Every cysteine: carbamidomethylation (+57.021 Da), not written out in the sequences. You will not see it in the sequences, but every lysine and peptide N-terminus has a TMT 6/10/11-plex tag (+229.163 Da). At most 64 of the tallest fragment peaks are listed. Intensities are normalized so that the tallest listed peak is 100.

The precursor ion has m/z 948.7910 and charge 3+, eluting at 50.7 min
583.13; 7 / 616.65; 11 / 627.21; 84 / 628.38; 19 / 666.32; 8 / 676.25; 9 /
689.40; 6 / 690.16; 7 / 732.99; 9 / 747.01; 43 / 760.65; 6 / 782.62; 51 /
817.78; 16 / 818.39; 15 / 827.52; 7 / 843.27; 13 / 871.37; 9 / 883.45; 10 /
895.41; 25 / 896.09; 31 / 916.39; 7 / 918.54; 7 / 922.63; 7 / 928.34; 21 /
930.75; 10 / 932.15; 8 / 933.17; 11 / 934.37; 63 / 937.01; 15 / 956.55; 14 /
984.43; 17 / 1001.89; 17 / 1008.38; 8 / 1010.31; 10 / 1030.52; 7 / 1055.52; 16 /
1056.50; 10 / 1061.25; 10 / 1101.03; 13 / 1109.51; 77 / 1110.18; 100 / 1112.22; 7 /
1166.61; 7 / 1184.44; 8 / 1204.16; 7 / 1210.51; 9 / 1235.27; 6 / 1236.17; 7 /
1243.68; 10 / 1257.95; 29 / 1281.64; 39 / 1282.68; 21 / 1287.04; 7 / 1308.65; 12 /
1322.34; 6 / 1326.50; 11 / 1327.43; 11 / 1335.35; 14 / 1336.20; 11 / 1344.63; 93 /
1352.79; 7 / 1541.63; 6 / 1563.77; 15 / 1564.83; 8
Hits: unassigned

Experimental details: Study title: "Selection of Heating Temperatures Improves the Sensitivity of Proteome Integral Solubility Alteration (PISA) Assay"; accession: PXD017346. The biological source of the sample is Homo sapiens. Experimental condition: material: cell line lysate. Protein cleavage by trypsin. MS2 spectra: CID, acquired on Orbitrap Fusion. Expect fragment mass errors of up to 0.5 m/z.